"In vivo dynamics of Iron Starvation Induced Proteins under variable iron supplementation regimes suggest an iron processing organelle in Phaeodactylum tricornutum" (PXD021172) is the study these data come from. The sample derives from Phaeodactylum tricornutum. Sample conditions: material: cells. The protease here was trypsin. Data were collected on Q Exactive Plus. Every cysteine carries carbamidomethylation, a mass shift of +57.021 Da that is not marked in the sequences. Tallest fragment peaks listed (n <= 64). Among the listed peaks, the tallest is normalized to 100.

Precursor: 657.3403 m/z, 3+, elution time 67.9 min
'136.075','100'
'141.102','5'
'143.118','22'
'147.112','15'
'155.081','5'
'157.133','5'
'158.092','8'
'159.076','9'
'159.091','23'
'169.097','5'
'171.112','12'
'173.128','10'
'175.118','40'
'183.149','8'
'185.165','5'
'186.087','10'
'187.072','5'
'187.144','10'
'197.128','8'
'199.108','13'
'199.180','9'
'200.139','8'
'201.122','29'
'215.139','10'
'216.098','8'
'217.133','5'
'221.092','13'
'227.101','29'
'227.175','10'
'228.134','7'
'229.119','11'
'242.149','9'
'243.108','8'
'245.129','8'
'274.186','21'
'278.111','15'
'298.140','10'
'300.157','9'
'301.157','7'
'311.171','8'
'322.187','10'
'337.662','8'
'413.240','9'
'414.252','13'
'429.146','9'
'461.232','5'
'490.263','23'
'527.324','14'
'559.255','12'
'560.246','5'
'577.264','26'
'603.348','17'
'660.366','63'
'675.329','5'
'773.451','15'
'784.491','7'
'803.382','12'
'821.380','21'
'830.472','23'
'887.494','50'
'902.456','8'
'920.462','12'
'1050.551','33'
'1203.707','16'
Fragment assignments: 136.075 -> imm. Y; 660.366 -> y6+; 887.494 -> y9+; 175.118 -> y1+; 1050.551 -> y10+; 201.122 -> internal IS; 577.264 -> b5+; 490.263 -> y4+; 830.472 -> y8+; 143.118 -> internal GL-CO; 821.380 -> b7+; 274.186 -> y2+; 603.348 -> y5+; 773.451 -> y7+; 278.111 -> internal YGG; 221.092 -> internal YG; 803.382 -> b7-H2O+; 920.462 -> b8+; 559.255 -> b5-H2O+; 171.112 -> internal GL; 229.119 -> internal EV; 215.139 -> internal TL; 187.144 -> internal TL-CO; 173.128 -> internal IS-CO; 158.092 -> y1-NH3+; 902.456 -> b8-H2O+; 245.129 -> internal PF; 197.128 -> internal TL-H2O; 228.134 -> internal GGL; 560.246 -> b5-NH3+; 217.133 -> internal PF-CO
Potential peptides:
1) QM(ox)STLPFVYGGLGISEVR 99%
Mods: oxidation on M2
Chemical formula: C88H140N22O27S
Calculated mass: 1968.9979 Da
Mass error: +0.6 ppm
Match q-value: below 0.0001
From protein: Uncharacterized protein (PTTT1_LOCUS2848, A0A8J9SDP8)
Observed mass: 1968.999 Da